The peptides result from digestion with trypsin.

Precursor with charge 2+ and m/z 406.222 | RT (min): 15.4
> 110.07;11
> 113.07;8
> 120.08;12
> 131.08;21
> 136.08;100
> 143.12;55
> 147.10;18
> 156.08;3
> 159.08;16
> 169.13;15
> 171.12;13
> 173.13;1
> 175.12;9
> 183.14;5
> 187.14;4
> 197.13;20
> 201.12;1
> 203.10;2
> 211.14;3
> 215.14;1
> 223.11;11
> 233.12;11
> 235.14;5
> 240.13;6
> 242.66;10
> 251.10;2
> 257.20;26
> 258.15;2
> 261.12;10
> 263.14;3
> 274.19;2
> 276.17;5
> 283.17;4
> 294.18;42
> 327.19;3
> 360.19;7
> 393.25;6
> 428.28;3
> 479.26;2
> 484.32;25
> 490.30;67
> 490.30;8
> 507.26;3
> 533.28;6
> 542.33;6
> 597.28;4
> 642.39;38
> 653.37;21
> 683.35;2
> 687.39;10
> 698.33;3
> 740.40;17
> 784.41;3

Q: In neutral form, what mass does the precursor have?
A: 810.429 Da, the result of (m/z minus 1.00728) times 2.

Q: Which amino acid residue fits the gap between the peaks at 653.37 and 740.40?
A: A residue mass of 87.03, that of serine (S), matches the observed gap of 87.03.

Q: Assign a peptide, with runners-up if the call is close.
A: {"ASYPVFK": "very high, 99%"}

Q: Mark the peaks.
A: [(294.18, "y2"), (393.25, "y3"), (490.30, "y4"), (653.37, "y5"), (327.19, "y5 2+"), (740.40, "y6"), (159.08, "b2"), (276.17, "y2-H2O"), (131.08, "a2"), (197.13, "int(PV)"), (223.11, "int(SY-CO)"), (251.10, "int(SY)"), (261.12, "int(YP)"), (360.19, "int(YPV)"), (507.26, "int(YPVF)"), (120.08, "imm. F"), (136.08, "imm. Y")]

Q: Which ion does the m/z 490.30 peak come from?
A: For m/z 490.30, the assignment is y4: the last 4 residues (PVFK), charge 1+.

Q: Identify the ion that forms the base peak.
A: The ion imm. Y gives the peak at m/z 136.08; it corresponds to the immonium ion of tyrosine.

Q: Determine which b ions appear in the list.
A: b2.